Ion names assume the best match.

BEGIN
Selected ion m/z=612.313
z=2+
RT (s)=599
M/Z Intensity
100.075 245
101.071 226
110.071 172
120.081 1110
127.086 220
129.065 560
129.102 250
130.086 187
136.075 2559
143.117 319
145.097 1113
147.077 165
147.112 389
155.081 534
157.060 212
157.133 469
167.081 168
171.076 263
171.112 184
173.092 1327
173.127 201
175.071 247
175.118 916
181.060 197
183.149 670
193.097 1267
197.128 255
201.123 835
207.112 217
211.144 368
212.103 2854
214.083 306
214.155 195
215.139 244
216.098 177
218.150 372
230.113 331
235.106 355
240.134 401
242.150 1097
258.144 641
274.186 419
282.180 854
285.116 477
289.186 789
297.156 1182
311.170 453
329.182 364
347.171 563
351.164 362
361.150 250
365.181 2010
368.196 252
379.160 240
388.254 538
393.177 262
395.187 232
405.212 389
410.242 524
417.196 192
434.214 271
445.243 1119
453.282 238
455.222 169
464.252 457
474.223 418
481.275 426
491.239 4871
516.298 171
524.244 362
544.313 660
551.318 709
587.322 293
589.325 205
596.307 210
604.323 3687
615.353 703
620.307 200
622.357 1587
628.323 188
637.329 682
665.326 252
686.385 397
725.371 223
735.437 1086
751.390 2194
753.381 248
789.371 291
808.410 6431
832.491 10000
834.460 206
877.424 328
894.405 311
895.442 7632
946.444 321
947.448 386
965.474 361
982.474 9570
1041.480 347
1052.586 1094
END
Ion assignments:
101.071  a(2)
120.081  imm. F
129.065  b(2)
143.117  int GL-CO
147.077  int SS-CO
157.060  int SS-H2O
171.112  int GL
173.127  int LS-CO
175.071  int SS
175.118  y(1)
201.123  int LS
214.155  a(3)
240.134  int GLS-H2O
242.150  b(3)
258.144  int GLS
274.186  y(2)
311.170  b(4)-H2O
329.182  b(4)
379.160  int SSGF
405.212  int SGFI
417.196  y(3)-NH3
434.214  y(3)
455.222  b(6)-H2O
491.239  y(4)
604.323  y(5)
620.307  b(7)
751.390  y(6)
808.410  y(7)
877.424  y(8)-H2O
895.442  y(8)
982.474  y(9)
Match: AGLSSGFIGC(cam)VR
Certainty: firm
Backbone bonds with an ion: 10 of 11; Residues the ladder does not order: A1-G2

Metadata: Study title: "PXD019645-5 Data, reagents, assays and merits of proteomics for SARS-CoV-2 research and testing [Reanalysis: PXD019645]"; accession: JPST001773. Proteolysis was carried out with trypsin. The instrument used was Orbitrap Fusion Lumos.